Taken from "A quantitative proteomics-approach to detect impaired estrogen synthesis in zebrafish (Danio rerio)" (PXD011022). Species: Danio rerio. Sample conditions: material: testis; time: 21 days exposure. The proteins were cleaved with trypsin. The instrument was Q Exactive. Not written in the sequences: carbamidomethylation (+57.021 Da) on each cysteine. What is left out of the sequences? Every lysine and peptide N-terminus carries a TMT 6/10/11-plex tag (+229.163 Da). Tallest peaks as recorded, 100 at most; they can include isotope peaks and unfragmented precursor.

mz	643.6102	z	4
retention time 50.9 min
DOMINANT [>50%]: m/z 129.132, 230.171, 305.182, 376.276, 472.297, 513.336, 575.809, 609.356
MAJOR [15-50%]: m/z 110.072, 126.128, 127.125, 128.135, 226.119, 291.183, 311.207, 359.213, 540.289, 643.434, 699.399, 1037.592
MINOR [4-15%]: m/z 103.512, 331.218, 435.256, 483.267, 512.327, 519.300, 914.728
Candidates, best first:
1. ELHLENNALTAVPAGLADHK (prob. 0.99)
Monoisotopic mass: 2570.4222 Da; Mass error: -4.1 ppm; Bond coverage: 11 of 19; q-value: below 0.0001; Protein: Decorin (dcn, Q803T1); Stretches of unproven order: L4-N6, L9-V12, P13-A14, G15-L16, A17-D18
Marked peaks:
imm(H) 110.072
tag reporter 126.128
tag reporter 127.125
tag reporter 128.135
tag reporter 129.132
internal PAG 226.119
intact tag 230.171
b3^2 305.182
a1 331.218
b1 359.213
y1 376.276
y6^2 435.256
b2 472.297
b6^2 483.267
y2 513.336
y8^2 519.300
b7^2 540.289
b8^2 575.809
b3 609.356
y4 699.399
y8 1037.592